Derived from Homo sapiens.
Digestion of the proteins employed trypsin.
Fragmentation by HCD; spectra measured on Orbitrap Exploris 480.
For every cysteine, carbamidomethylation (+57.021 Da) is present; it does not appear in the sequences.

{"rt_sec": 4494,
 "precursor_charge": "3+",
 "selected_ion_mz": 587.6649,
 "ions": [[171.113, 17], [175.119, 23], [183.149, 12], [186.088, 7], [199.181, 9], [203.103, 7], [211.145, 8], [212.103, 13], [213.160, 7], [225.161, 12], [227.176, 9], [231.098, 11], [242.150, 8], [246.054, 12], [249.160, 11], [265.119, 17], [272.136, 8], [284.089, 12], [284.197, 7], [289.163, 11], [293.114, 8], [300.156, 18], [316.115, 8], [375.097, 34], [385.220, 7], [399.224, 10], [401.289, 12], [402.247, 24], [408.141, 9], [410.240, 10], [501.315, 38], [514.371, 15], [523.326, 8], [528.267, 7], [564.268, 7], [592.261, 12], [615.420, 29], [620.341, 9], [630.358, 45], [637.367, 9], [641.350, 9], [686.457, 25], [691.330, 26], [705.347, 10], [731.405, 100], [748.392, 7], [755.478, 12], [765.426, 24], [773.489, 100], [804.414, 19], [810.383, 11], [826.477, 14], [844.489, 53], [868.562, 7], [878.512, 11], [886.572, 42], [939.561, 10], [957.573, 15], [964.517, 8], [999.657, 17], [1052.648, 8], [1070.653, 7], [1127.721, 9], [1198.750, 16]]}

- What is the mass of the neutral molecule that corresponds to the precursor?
  That works out to 1759.973 Da: (m/z − 1.00728) × 3.

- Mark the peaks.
  175.119: y1 +R, 289.163: y2 +N, 402.247: y3 +L, 501.315: y4 +V, 630.358: y5 +E, 731.405: y6 +T, 844.489: y7 +L, 957.573: y8 +L, 1070.653: y9 +L, 293.114: b2 +YE, 408.141: b3 +D, 592.261: b5 +AL, 691.330: b6 +V, 804.414: b7 +L, 272.136: y2-NH3, 385.220: y3-NH3, 826.477: y7-H2O, 939.561: y8-H2O, 1052.648: y9-H2O, 265.119: a2, 564.268: a5, 199.181: internal LL-CO, 203.103: internal TE-CO, 213.160: internal LV, 227.176: internal LL, 231.098: internal TE, 284.197: internal ALV, 300.156: internal DAL, 316.115: internal EDA, 399.224: internal DALV

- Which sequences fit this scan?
  YEDALVLLLTEVLNR
Reliability: high

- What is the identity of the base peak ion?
  It is y6 at m/z 731.405: the last 6 residues (TEVLNR), charge 1+.